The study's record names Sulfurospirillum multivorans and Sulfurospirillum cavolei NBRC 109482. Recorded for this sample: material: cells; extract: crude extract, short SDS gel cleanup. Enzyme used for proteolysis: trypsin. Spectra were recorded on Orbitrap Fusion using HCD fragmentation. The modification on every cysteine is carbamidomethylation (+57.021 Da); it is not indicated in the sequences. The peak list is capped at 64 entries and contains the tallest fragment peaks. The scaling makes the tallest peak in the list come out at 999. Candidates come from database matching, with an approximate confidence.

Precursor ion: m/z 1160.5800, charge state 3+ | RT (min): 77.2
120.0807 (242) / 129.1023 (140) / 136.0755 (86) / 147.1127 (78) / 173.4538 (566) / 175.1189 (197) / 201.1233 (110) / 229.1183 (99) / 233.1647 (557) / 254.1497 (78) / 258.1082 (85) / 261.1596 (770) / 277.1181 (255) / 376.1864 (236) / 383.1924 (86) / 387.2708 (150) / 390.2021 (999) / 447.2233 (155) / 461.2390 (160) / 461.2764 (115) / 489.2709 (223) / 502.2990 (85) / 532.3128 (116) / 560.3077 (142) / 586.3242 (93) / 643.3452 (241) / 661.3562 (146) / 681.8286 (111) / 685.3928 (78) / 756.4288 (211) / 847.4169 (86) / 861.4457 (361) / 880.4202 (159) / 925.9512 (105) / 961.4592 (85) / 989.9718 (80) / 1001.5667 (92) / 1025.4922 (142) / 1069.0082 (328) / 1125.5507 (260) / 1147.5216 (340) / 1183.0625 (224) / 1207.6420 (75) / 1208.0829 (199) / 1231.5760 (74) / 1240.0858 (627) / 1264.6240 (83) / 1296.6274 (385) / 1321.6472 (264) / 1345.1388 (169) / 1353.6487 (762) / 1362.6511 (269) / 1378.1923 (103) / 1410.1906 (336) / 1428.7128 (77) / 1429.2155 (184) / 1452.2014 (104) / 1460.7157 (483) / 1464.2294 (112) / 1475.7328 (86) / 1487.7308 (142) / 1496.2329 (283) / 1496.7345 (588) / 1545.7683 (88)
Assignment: LFEVATLNINDISAENM(+15.99)LISKGENSEEDIVR
Estimated confidence: 0.99
Formula: C148H243N39O55S
Precursor error: +1.3 ppm
Share of listed intensity explained: 85%
Protein match: L-proline glycine betaine binding ABC transporter protein ProX (proX, A0AA86AIF1)
Protein positions: 280-310
Organism: Sulfurospirillum multivorans
Neutral mass: 3478.718 Da
Residues the ladder does not order: L1-F2, E15-L18, S20-K21, G22-E23, S25-E27, I29-V30
Ion assignments:
m/z 120.08: Imm-F
m/z 175.12: y1
m/z 201.12: internal IS
m/z 229.12: internal EV
m/z 233.16: a2
m/z 261.16: b2
m/z 277.12: internal FE
m/z 376.19: internal FEV
m/z 387.27: y3
m/z 390.20: b3
m/z 447.22: internal FEVA
m/z 461.28: a4
m/z 489.27: b4
m/z 502.30: y4
m/z 532.31: a5
m/z 560.31: b5
m/z 643.35: b6-H2O
m/z 661.36: b6
m/z 681.83: y12(2+)
m/z 756.43: b7-H2O
m/z 847.42: y7
m/z 961.46: y8
m/z 989.97: y17(2+)
m/z 1001.57: b9
m/z 1025.49: y18(2+)
m/z 1069.01: y19(2+)
m/z 1125.55: y20(2+)
m/z 1147.52: y10
m/z 1183.06: y21(2+)
m/z 1208.08: y22-CH4SO(2+)
m/z 1231.58: y22-NH3(2+)
m/z 1240.09: y22(2+)
m/z 1264.62: y23-CH4SO(2+)
m/z 1296.63: y23(2+)
m/z 1321.65: y24-CH4SO(2+)
m/z 1345.14: y24-NH3(2+)
m/z 1353.65: y24(2+)
m/z 1362.65: y12
m/z 1378.19: y25-CH4SO(2+)
m/z 1410.19: y25(2+)
m/z 1428.71: y26-CH4SO(2+)
m/z 1429.22: y26-CH4SO(2+) 13C
m/z 1452.20: y26-NH3(2+)
m/z 1460.72: y26(2+)
m/z 1464.23: y27-CH4SO(2+)
m/z 1475.73: y13
m/z 1487.73: y27-NH3(2+)
m/z 1496.23: y27(2+)
m/z 1496.73: y27(2+) 13C
m/z 1545.77: y28(2+)